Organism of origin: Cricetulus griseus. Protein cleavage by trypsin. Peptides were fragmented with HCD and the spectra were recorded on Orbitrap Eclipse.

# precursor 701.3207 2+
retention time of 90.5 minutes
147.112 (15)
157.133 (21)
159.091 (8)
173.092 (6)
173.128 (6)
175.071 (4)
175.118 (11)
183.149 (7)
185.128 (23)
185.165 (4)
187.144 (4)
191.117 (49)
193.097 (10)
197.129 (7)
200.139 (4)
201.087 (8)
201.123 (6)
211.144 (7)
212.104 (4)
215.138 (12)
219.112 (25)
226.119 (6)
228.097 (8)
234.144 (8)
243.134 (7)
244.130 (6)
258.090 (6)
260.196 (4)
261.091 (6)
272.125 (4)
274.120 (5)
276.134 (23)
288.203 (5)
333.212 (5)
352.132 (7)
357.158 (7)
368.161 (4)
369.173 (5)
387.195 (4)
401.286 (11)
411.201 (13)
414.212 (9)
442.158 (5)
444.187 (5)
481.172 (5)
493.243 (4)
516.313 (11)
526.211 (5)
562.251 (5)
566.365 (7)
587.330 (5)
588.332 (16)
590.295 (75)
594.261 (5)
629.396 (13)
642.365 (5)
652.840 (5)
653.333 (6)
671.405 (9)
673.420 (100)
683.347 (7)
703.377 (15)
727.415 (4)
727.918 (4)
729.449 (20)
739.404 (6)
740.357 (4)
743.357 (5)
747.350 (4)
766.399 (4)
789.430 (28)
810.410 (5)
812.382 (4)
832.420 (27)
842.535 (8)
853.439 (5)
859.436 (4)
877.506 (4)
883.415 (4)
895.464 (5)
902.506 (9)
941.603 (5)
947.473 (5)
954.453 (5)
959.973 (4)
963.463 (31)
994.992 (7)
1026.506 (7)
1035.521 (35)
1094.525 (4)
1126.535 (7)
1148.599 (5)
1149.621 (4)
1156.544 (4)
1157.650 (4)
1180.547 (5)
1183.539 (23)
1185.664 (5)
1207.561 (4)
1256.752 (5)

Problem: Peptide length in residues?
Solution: Residue count: 12.

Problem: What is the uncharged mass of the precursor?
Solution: 1400.627 Da, the result of (m/z minus 1.00728) times 2.

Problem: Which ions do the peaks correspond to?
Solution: 147.11 [y1+], 191.12 [a2+], 219.11 [b2+], 234.14 [y2+], 276.13 [b3+], 333.21 [y3+], 352.13 [internal GYM], 357.16 [internal PC[+57.0215]V], 368.16 [internal FGY], 444.19 [internal PC[+57.0215]VS], 481.17 [internal GYME], 493.24 [y4+], 590.30 [y5+], 703.38 [y6+], 832.42 [y7+], 963.46 [y8+], 1183.54 [y10+]

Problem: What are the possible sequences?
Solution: AFGYMEIPC[+57.0215]VSK, probable
Probably co-isolated: IAAEYYDKLPQYNSWIK, 3+, precursor 701.35. Ions: 185.13 [b2+], 260.20 [y2+], 810.41 [y6+], 954.45 [b8+], 1035.52 [y8+], 1148.60 [y9+]